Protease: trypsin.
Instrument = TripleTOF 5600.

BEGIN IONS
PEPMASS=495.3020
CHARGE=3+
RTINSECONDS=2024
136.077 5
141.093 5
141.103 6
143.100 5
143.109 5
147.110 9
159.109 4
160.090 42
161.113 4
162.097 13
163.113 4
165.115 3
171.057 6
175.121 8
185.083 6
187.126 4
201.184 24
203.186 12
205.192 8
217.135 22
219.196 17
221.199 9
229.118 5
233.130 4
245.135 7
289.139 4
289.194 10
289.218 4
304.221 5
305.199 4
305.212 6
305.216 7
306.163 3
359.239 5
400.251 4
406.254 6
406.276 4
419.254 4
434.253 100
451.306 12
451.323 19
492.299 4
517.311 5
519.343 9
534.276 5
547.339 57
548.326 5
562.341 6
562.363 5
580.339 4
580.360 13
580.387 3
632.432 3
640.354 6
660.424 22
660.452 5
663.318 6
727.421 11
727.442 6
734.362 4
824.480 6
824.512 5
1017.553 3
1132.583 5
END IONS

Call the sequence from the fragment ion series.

Neutral mass 1482.884 Da (precursor m/z 495.3020, 3+).

The y series goes from the C-terminus, and its starting value is water plus a proton (19.018):
y2 580.360: +561.342 = possibly E + K(+304.21)
y3 727.421: +147.061 = F
y4 824.480: +97.059 = P
Subtract the last y ion from the whole peptide (MH+): 659.41 = an open gap

b ions, from the N-terminus, starting at a proton (1.007):
b1 434.253: +433.246 = E with the terminal +304.21
b2 547.339: +113.086 = L/I
b3 660.424: +113.085 = L/I

What the steps support is (itraq8)-ELLPF[561.342]; they leave the rest open. I and L are not distinguished.

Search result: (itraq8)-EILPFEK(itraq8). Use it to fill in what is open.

The gap of 561.342 is EK(itraq8), calculated 561.343.
Total: 1482.891 Da calculated, 1482.884 Da from the precursor.

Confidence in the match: very high
Interpreted peaks: 305.212 tag ion, 434.253 b1, 517.311 y6-17^2, 519.343 a2, 547.339 b2, 580.360 y2, 632.432 a3, 660.424 b3, 727.421 y3, 824.480 y4